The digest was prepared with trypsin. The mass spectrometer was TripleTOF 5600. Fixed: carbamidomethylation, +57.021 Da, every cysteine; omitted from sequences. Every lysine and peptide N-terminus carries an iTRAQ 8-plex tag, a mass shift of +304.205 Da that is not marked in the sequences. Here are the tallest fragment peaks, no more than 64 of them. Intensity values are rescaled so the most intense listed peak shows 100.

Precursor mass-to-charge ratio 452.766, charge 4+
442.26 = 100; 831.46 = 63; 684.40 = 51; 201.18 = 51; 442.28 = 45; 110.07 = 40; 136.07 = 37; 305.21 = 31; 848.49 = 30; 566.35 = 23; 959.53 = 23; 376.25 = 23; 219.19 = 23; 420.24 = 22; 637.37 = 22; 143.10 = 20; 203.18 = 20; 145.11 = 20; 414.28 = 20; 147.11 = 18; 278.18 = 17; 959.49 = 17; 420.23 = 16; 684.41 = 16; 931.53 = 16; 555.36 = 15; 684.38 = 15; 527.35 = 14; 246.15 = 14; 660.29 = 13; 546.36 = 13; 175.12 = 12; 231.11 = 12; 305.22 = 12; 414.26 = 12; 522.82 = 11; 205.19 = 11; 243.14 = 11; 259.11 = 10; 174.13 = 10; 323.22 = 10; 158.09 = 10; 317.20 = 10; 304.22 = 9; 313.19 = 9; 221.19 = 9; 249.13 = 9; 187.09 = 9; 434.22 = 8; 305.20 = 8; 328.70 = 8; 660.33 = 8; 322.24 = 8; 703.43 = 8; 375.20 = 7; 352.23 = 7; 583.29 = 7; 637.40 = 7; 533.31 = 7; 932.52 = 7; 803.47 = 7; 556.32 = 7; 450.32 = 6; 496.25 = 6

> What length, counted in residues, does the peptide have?
Residues: 10.

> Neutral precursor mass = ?
1807.035 Da, the result of (m/z minus 1.00728) times 4.

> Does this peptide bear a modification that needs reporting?
No, none.

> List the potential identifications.
HIEFQVLADK
Reliability: very likely

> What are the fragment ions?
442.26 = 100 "?"; 831.46 = 63 "b4"; 684.40 = 51 "b3"; 201.18 = 51 "?"; 442.28 = 45 "?"; 110.07 = 40 "imm H"; 136.07 = 37 "?"; 305.21 = 31 "?"; 848.49 = 30 "?"; 566.35 = 23 "y2"; 959.53 = 23 "b5"; 376.25 = 23 "?"; 219.19 = 23 "?"; 420.24 = 22 "?"; 637.37 = 22 "?"; 143.10 = 20 "?"; 203.18 = 20 "?"; 145.11 = 20 "?"; 414.28 = 20 "a1"; 147.11 = 18 "?"; 278.18 = 17 "b2++"; 959.49 = 17 "?"; 420.23 = 16 "?"; 684.41 = 16 "?"; 931.53 = 16 "a5"; 555.36 = 15 "b2"; 684.38 = 15 "?"; 527.35 = 14 "a2"; 246.15 = 14 "?"; 660.29 = 13 "?"; 546.36 = 13 "?"; 175.12 = 12 "?"; 231.11 = 12 "?"; 305.22 = 12 "?"; 414.26 = 12 "?"; 522.82 = 11 "?"; 205.19 = 11 "?"; 243.14 = 11 "?"; 259.11 = 10 "?"; 174.13 = 10 "?"; 323.22 = 10 "?"; 158.09 = 10 "?"; 317.20 = 10 "?"; 304.22 = 9 "?"; 313.19 = 9 "?"; 221.19 = 9 "?"; 249.13 = 9 "?"; 187.09 = 9 "?"; 434.22 = 8 "?"; 305.20 = 8 "?"; 328.70 = 8 "?"; 660.33 = 8 "?"; 322.24 = 8 "?"; 703.43 = 8 "?"; 375.20 = 7 "?"; 352.23 = 7 "?"; 583.29 = 7 "?"; 637.40 = 7 "?"; 533.31 = 7 "?"; 932.52 = 7 "?"; 803.47 = 7 "?"; 556.32 = 7 "?"; 450.32 = 6 "?"; 496.25 = 6 "?"